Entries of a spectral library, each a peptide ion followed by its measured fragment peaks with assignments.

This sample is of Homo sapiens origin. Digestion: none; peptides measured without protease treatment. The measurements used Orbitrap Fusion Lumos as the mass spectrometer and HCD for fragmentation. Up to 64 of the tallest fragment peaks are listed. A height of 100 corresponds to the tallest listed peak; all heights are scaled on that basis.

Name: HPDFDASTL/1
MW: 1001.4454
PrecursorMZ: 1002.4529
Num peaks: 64
110.071 9 imm(H)
120.081 5 imm(F)
129.102 16
171.076 4
187.071 4
187.108 7
213.087 17
217.108 4
234.135 54
235.119 78 b2
240.134 9
243.133 5
263.103 7
288.146 9
300.191 8
332.135 94
332.158 4
334.139 6 internal FDA
350.146 8 b3
360.155 10 internal PDF
378.129 13 internal DFD
399.152 4
429.176 3
429.233 7
449.167 5 internal DFDA
457.172 6
475.182 35 internal PDFD
479.203 6 b4-18
497.214 9 b4
518.225 8
539.282 3
546.219 17 internal PDFDA
557.289 5
574.355 8
576.222 5
594.231 26 b5-18
612.242 9 b5
615.242 5
633.252 7 internal PDFDAS
637.273 4
655.283 7 a6
656.362 3
665.268 11 b6-18
667.378 9
683.279 10 b6
685.389 21
698.279 5
716.287 7
724.304 3
734.294 7
742.315 3 a7
752.300 13 b7-18
770.309 8 b7
784.457 10
829.372 3
835.336 5
847.385 3 y8-18
853.349 6 b8-18
865.393 15 y8
871.357 15 b8
889.370 4
948.415 5
966.429 13
984.442 100 parent-18
Estimated confidence: confident, 99%

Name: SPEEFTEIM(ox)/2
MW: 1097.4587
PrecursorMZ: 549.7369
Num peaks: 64
120.081 4 imm(F)
129.102 5
136.076 6
149.027 8
157.097 6 a2
166.053 100 y1
182.081 5
185.092 7 b2
197.128 2
200.139 6
213.087 3 internal TE-18
215.139 6 y2-64
227.102 7 internal PE
231.097 4 internal TE
259.093 3 internal EE
279.137 24 y2
296.123 3 b3-18
314.134 8 b3
356.145 14 internal PEE
360.156 3 internal EFT-18
378.166 3 internal EFT
390.173 3 y3-18
415.182 3 a4
424.279 4
425.166 3 b4-18
436.771 3
443.177 14 b4
471.187 3
474.221 9
476.800 3
489.199 2
492.704 5
492.782 5
503.213 7 internal PEEF
508.289 3
509.229 2 y4
509.289 5
517.738 3 parent-64(2+)
541.327 4
541.820 5
562.251 6 a5
572.235 3 b5-18
586.250 4
590.245 13 b5
623.315 2
624.318 4
631.355 2
655.265 5
673.282 9 b6-18
691.293 5 b6
715.293 3
733.305 4 internal PEEFTE
738.403 4
744.441 5
784.316 5
792.341 3 a7
802.325 19 b7-18
820.336 18 b7
832.370 2
850.380 3 y7-64
867.452 3
872.535 7
915.410 5 b8-18
933.417 4 b8
Estimated confidence: confident, 99%

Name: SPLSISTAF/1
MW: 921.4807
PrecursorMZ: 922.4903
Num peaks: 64
110.071 5
115.087 5
120.081 9 imm(F)
127.086 6
129.102 13
136.075 4
155.082 4 internal TA-18
157.097 14 a2
171.076 19 internal ST-18
173.092 5 internal TA
173.129 6 internal LS-28
178.213 6
178.221 4
183.149 13 internal PL-28
185.092 18 b2
188.103 4
189.087 4 internal ST
197.128 5
201.124 16 internal LS
211.144 14 internal PL
213.088 5
236.102 5
237.123 5 y2
242.113 9
248.553 4
254.113 8
280.165 39
284.124 7
284.161 5
286.375 4
288.155 5 internal SIS
298.176 49 b3
328.223 10
349.186 11
357.212 5 a4
367.197 100 b4-18
369.215 7
371.193 8
381.178 4
385.209 48 b4
393.250 15
411.261 6 internal PLSI
419.193 6
424.219 8
438.232 4
442.229 8
452.287 10
462.271 7
470.297 15 a5
474.784 4
480.282 39 b5-18
498.292 12 b5
520.239 4
522.291 5
526.326 4
549.300 4
567.314 10 b6-18
585.327 4 b6
607.181 4
626.312 5
650.352 10
721.390 7
739.401 7 b8-18
858.448 4
Estimated confidence: confident, 99%

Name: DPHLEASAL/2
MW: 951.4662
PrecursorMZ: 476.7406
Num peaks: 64
110.071 13 imm(H)
116.070 7
120.081 36
129.102 17
132.102 100 y1
136.076 70
157.097 11
157.133 6
159.076 12
165.054 9
166.053 7
166.086 13
178.218 8
182.081 14
185.092 11 a2
197.129 12
201.123 8
203.139 30 y2
216.123 20
219.149 7
230.081 62
235.119 17
243.134 9
251.151 10
261.159 7
262.128 12
277.118 8
311.106 16
313.121 13
341.685 7
350.147 10 b3
371.650 9
386.193 8
394.652 12
412.186 13
412.214 7
451.229 7 internal HLEA
463.229 8 b4
495.187 8
520.252 13
538.262 7
545.322 11
548.283 16 internal PHLEA
582.372 7
592.273 14 b5
617.303 23
635.316 14 a6
654.310 55
663.312 17 b6
669.298 9
674.325 7
688.342 18
705.282 9
706.350 10
732.332 28 b7-18
750.344 23 b7
751.357 13
768.369 15
803.367 22 b8-18
804.382 9
821.374 14 b8
822.402 39
837.389 7
855.399 98
Estimated confidence: confident, 99%

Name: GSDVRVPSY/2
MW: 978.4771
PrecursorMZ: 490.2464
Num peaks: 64
110.071 9
117.066 12 a2
120.081 11
129.102 39
132.102 28
136.076 100 imm(Y)
145.061 12 b2
157.097 9
159.113 8
165.055 23
166.053 32
169.133 8
173.128 13
181.097 20
182.081 41 y1
185.092 19
187.108 11
197.128 8
201.123 11
202.107 38
203.139 41
219.134 11
235.119 12
237.090 8
242.077 17 b3-18
246.134 20
249.160 15
260.087 9 b3
269.113 10 y2
290.160 12
292.129 8
300.192 9
306.659 14
312.156 7
365.698 9
366.166 32 y3
403.134 49
408.722 33
427.267 10
440.721 62
515.257 45 b5
534.303 8
539.328 14
586.331 26 a6
614.326 48 b6
621.336 32 y5
628.357 7
635.309 8
678.825 9
679.327 12
686.395 8
687.404 15
702.409 7
719.385 18
720.404 38 y6
730.387 7
770.415 19 a8
780.402 16 b8-18
783.383 28
798.411 45 b8
816.441 13
817.424 12 y7-18
835.431 62 y7
880.435 16
Estimated confidence: confident, 99%